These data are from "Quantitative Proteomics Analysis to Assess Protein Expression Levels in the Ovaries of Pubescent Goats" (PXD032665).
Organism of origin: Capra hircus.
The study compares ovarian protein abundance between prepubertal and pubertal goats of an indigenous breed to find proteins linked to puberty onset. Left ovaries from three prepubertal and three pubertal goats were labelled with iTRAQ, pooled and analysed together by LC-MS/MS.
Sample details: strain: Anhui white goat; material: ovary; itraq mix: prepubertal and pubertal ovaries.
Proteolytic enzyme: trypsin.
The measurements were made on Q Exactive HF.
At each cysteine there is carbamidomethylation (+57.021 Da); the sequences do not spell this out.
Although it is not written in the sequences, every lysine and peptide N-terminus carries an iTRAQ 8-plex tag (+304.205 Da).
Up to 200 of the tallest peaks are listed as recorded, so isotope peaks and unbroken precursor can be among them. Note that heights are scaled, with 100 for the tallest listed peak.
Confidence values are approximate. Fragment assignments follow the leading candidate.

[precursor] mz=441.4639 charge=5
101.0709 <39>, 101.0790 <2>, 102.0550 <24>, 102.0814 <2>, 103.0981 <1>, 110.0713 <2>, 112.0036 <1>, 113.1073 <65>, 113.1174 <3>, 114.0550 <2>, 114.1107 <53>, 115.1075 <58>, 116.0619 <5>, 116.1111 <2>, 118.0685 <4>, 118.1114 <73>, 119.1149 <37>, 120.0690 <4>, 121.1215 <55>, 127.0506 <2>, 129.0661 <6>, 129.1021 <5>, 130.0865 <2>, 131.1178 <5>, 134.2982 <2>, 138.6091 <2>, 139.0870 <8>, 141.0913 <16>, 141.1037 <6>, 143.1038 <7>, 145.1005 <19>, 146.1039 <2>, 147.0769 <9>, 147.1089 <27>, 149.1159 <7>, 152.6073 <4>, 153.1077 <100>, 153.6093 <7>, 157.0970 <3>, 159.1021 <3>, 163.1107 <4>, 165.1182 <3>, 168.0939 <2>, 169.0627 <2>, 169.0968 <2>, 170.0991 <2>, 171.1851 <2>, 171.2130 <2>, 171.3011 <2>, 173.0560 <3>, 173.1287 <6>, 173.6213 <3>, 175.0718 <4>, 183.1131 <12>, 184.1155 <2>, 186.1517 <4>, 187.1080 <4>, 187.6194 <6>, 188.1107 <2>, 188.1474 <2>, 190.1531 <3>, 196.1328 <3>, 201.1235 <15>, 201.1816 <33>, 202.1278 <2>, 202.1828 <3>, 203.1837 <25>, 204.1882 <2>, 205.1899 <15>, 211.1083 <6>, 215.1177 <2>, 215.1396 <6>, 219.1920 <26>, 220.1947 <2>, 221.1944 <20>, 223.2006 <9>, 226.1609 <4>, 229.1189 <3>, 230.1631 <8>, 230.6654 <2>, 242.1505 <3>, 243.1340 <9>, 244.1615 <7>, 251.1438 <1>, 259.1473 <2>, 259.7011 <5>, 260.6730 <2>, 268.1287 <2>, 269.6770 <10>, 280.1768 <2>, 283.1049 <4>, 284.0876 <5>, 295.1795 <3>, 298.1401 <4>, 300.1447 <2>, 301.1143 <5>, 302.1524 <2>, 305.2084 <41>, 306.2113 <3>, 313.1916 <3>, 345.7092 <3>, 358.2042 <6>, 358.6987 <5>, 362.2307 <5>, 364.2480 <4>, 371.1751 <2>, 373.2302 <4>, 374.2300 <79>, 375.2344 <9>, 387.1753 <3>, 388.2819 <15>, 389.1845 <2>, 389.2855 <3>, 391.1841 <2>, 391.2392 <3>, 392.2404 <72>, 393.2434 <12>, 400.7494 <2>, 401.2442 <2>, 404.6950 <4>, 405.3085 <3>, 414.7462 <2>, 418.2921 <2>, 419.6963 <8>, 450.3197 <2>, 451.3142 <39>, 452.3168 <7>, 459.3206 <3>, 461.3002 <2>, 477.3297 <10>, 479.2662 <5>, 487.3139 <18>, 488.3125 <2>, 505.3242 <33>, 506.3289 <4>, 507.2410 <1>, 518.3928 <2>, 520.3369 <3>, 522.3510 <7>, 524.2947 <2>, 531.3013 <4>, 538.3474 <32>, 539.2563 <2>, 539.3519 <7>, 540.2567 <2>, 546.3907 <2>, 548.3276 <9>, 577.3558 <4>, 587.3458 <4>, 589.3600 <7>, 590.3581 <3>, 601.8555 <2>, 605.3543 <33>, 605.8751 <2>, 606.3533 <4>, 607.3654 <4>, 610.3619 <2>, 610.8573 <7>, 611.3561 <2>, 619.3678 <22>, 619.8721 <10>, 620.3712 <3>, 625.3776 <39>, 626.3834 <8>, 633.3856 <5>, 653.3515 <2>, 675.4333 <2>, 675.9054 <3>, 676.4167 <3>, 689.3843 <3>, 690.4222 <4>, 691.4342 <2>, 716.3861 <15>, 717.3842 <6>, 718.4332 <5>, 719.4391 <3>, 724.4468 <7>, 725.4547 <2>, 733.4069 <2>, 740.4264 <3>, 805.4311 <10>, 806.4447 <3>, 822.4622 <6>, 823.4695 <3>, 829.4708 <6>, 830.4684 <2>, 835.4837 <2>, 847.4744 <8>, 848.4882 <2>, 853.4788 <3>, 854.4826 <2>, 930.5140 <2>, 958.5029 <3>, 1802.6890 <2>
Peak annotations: 101.0709 (imm. Q) | 102.0550 (imm. E) | 113.1073 (reporter ion) | 113.1174 (reporter ion) | 114.1107 (reporter ion) | 115.1075 (reporter ion) | 116.1111 (reporter ion) | 118.1114 (reporter ion) | 119.1149 (reporter ion) | 121.1215 (reporter ion) | 226.1609 (y1++) | 260.6730 (y2-H2O++) | 269.6770 (y2++) | 301.1143 (internal QGD) | 305.2084 (tag ion) | 306.2113 (tag ion M+1) | 313.1916 (y3++) | 364.2480 (a1) | 392.2404 (b1) | 393.2434 (b1 M+1) | 451.3142 (y1) | 452.3168 (y1 M+1) | 477.3297 (a2) | 487.3139 (b2-H2O) | 488.3125 (b2-H2O M+1) | 505.3242 (b2) | 506.3289 (b2 M+1) | 520.3369 (y2-H2O) | 538.3474 (y2) | 539.3519 (y2 M+1) | 605.3543 (internal GDK) | 606.3533 (internal GDK M+1) | 607.3654 (y3-H2O) | 610.3619 (b6-H2O++) | 610.8573 (b6-NH3++) | 611.3561 (b6-NH3++ M+1) | 619.3678 (b6++) | 619.8721 (b6++ M+1) | 620.3712 (b6++ M+2) | 625.3776 (y3) | 626.3834 (y3 M+1) | 633.3856 (b3) | 675.4333 (internal KLE) | 675.9054 (b7++) | 691.4342 (y7-NH3++) | 718.4332 (internal GDKL) | 719.4391 (internal GDKL M+1) | 724.4468 (y4) | 725.4547 (y4 M+1) | 733.4069 (internal QGDK) | 740.4264 (b8++) | 805.4311 (b5) | 835.4837 (y5-H2O) | 853.4788 (y5) | 854.4826 (y5 M+1)
Putative peptide: SLQGDKLEVSSK (confidence 0.99)
Modified residues: only the fixed ones
Chemical formula: C75[13C]21H167N24[15N]3O30
Cleavages seen: 10 of 11
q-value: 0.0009
Organism: Capra hircus
Observed mass: 2202.283 Da
Stretches of unproven order: G4-D5